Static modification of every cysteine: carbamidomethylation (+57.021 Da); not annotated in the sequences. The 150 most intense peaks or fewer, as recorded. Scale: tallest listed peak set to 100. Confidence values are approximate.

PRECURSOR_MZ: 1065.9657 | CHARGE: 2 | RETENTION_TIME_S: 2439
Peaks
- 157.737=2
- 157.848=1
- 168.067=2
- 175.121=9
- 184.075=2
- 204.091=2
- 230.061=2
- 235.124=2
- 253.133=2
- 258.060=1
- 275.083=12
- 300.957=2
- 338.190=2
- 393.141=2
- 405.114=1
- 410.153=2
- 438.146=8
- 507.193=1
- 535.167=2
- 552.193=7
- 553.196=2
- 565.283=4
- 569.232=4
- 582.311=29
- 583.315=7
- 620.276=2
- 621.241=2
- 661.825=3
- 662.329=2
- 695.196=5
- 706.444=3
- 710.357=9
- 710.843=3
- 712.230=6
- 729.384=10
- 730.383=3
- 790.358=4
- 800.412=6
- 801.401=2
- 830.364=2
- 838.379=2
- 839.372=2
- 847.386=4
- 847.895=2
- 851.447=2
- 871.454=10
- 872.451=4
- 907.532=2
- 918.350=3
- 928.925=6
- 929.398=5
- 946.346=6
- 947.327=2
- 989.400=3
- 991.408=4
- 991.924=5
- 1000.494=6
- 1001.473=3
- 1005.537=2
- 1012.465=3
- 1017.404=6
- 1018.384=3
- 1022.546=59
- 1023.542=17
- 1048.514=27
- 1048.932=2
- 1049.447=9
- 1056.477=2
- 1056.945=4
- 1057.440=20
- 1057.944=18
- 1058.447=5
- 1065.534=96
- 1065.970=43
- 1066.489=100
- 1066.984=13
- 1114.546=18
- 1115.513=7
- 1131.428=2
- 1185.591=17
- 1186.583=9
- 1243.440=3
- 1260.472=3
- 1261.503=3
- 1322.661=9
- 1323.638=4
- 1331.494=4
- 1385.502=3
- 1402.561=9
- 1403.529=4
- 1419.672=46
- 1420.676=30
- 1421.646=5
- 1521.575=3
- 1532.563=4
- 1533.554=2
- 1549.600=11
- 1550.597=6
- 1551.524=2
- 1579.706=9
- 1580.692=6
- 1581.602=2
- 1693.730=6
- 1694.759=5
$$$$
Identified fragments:
mz,ion
175.12,y1 +R
338.19,y2 +Y
582.31,y4 +PF
729.38,y5 +F
800.41,y6 +A
871.45,y7 +A
1000.49,y8 +E
1114.55,y9 +N
1185.59,y10 +A
1322.66,y11 +H
661.83,y11²⁺
1419.67,y12 +P
710.36,y12²⁺
1579.71,y13 +C
790.36,y13²⁺
1693.73,y14 +N
847.39,y14²⁺
928.93,y15²⁺ +Y
275.08,b2 +CN
438.15,b3 +Y
552.19,b4 +N
712.23,b5 +C
946.35,b7 +PH
1131.43,b9 +AN
1260.47,b10 +E
1331.49,b11 +A
1402.56,b12 +A
1549.60,b13 +F
565.28,y4-NH3
838.38,y14-H2O²⁺
258.06,b2-NH3
535.17,b4-NH3
695.20,b5-NH3
1243.44,b10-NH3
1385.50,b12-NH3
1532.56,b13-NH3
410.15,a3
918.35,a7
1056.95,prec-H2O²⁺
1057.44,prec-NH3²⁺
553.20,b4 iso1
583.32,y4 iso1
662.33,y11²⁺ iso1
730.38,y5 iso1
847.90,y14²⁺ iso1
872.45,y7 iso1
1057.94,prec-NH3²⁺ iso1
1058.45,prec-NH3²⁺ iso2
1420.68,y12 iso1
1533.55,b13-NH3 iso1
1550.60,b13 iso1
First choice: CNYNCPHANEAAFPFYR
Confidence in the match: 99%
PTMs: only the fixed ones
Precursor mass error: +15.6 ppm
Matched intensity: 45%
Bonds covered: 14 of 16
Protein: CCN family member 1 (CCN1, O00622)
Measured neutral mass: 2129.917 Da

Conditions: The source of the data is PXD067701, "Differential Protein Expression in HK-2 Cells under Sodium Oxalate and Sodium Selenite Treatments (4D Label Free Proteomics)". organism=Homo sapiens. The protease here was trypsin. Instrument and fragmentation method: Q Exactive, HCD.